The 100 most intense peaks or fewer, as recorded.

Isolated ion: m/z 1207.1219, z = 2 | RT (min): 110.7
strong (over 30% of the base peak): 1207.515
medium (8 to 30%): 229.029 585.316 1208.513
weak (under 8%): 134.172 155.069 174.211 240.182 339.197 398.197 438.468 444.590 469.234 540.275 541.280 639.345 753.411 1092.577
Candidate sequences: {"[+42.0106]-AAAAAAAVGGQQPSQPELPAPGLALD": "90%"}
Mods: acetylation on the N-terminus
Calculated mass: 2412.2285 Da
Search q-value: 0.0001
Protein: E3 ubiquitin-protein ligase UBR3 (UBR3, Q6ZT12)
Location: 2-27
Neutral mass: 2412.229 Da
Order not fixed by the main ion series: A1-A5, G9-Q15, P16-L18, P19-A20, P21-D26
Annotated peaks:
585.316: y6
753.411: y8
1092.577: y11
398.197: b5
469.234: b6
540.275: b7
639.345: b8
339.197: APGL internal
541.280: b7 isotope

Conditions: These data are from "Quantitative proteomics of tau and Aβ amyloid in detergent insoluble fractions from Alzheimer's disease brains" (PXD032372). The origin of the sample is Homo sapiens. The sample: material: frontal cortex; clinical group: Alzheimer's disease. The sample was digested using Lys-N. Which instrument and fragmentation? Orbitrap Eclipse and HCD.